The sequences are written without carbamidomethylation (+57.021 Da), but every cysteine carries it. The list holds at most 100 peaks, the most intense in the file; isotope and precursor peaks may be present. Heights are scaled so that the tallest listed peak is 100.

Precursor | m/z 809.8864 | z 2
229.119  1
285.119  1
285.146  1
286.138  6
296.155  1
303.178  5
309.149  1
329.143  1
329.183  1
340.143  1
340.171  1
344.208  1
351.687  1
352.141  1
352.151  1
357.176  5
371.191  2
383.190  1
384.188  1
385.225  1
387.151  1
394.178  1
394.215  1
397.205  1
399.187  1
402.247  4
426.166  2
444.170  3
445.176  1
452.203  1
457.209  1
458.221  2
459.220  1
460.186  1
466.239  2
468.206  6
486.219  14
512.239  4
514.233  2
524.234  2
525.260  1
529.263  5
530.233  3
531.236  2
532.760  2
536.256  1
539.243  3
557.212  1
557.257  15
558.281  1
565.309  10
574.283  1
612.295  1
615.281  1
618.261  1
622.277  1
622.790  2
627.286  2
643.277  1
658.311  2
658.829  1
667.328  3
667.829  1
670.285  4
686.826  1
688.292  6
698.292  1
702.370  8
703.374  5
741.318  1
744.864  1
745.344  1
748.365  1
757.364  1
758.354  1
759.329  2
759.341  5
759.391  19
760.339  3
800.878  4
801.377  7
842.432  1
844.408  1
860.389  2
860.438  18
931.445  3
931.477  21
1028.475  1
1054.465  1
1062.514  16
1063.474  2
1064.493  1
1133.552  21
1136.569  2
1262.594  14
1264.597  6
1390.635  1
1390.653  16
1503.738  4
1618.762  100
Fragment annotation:
229.119 b2
286.138 b3
303.178 y2
329.143 int GAEA
329.183 a4
357.176 b4
371.191 int LGAE
385.225 y3-NH3
402.247 y3
458.221 a5
459.220 a5 isotope
466.239 y8 2+
468.206 b5-H2O
486.219 b5
529.263 a6
539.243 b6-H2O
557.257 b6
558.281 y10-H2O 2+
565.309 y4
622.790 y11-H2O 2+
658.311 y12-H2O 2+
667.328 y12 2+
667.829 y12 2+ isotope
670.285 b7-H2O
686.826 y13-H2O 2+
688.292 b7
702.370 y5
703.374 y5 isotope
741.318 b8-H2O
759.329 b8
759.391 y6
800.878 precursor-H2O 2+
801.377 precursor-NH3 2+
842.432 y7-H2O
860.389 b9
860.438 y7
931.477 y8
1054.465 b11
1062.514 y9
1133.552 y10
1262.594 y11
1390.653 y13
1503.738 y14
1618.762 precursor
Interpretation: DLGAEAMATGHYVQR
Reliability: almost certain
Elemental formula: C68H107N21O23S; Bonds covered: 13 of 14; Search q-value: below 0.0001; Taxon: Caulobacter vibrioides

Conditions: The sample material stems from Caulobacter vibrioides NA1000. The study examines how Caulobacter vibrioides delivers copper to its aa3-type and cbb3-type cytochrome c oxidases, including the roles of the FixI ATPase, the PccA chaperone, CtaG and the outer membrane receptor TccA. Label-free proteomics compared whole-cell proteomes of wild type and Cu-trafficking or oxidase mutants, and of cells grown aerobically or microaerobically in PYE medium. Sample conditions: strain: NA1000; material: whole cells. Proteins were subjected to digestion with trypsin. The data come from timsTOF Pro.